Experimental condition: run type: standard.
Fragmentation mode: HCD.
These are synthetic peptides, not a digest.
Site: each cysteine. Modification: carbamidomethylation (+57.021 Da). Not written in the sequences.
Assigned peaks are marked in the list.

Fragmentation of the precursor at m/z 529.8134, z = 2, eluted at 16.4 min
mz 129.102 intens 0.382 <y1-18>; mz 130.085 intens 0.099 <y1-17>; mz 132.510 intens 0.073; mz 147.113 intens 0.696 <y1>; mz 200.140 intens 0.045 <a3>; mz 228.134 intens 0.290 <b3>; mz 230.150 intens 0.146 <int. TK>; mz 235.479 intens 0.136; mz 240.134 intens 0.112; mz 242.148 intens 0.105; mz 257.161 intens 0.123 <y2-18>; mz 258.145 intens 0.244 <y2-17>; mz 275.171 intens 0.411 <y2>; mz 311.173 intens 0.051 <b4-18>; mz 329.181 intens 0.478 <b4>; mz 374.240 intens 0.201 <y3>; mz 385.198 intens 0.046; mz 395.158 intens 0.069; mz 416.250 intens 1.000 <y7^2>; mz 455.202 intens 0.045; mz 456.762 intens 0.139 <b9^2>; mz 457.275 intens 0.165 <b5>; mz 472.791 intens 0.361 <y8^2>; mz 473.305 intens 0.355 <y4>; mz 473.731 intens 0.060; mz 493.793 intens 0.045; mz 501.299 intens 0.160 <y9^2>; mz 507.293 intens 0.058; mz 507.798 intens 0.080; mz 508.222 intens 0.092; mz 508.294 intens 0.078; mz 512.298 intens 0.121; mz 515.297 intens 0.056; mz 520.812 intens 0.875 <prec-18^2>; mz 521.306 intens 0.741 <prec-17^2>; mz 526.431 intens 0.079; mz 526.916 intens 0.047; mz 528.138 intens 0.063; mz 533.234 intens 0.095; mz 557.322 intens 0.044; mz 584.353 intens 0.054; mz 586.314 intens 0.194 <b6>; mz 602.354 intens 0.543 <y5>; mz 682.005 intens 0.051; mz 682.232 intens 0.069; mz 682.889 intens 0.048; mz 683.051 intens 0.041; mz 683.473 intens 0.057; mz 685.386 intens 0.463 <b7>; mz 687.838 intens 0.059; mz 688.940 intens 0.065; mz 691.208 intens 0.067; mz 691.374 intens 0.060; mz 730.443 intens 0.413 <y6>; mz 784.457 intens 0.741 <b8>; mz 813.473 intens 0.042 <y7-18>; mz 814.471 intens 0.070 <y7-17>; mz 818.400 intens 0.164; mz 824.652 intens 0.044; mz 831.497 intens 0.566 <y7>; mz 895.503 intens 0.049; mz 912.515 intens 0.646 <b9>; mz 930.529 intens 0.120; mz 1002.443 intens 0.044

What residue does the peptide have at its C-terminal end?
That is lysine (K).

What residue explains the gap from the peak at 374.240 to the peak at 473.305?
Subtraction gives 99.065, which matches the residue mass of valine (V) (99.068).

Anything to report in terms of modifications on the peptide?
No.

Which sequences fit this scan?
GGITKEVVQK
Confidence: high